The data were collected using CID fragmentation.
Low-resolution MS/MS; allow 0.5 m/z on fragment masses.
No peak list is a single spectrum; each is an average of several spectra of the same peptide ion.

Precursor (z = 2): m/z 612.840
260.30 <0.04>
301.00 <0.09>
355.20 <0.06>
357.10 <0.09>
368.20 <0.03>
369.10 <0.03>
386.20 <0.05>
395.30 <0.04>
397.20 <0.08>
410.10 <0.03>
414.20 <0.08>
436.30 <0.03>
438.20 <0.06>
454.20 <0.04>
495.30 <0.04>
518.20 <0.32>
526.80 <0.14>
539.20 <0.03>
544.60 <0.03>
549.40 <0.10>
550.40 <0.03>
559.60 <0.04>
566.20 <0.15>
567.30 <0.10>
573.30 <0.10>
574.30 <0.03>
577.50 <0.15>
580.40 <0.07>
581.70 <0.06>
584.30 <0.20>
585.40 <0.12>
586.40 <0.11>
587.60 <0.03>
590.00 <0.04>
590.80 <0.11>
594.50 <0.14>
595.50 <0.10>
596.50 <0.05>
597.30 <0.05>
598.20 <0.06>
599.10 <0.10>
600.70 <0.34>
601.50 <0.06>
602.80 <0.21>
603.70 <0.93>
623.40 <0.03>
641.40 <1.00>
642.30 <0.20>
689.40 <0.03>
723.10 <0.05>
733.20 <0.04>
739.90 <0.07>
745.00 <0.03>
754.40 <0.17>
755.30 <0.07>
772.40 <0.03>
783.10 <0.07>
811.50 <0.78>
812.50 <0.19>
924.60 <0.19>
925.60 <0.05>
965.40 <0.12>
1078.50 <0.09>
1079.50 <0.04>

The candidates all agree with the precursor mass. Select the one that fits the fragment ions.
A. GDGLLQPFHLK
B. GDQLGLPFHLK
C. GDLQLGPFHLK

B, peptide GDQLGLPFHLK. b and y ions matched to peaks: 8 for A, 13 for B and 10 for C.

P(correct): 99%
Peaks accounted for:
* 641.40 = y5
* 603.70 = precursor-H2O 2+
* 811.50 = y7
* 584.30 = b6
* 642.30 = y5 isotope
* 924.60 = y8
* 812.50 = y7 isotope
* 754.40 = y6
* 566.20 = b6-H2O
* 526.80 = y9 2+
* 965.40 = b9
* 1078.50 = b10
* 301.00 = b3
* 414.20 = b4
* 755.30 = y6 isotope
* 925.60 = y8 isotope
* 386.20 = a4
* 454.20 = b5-NH3
* 260.30 = y2
* 1079.50 = b10 isotope
* 623.40 = y5-H2O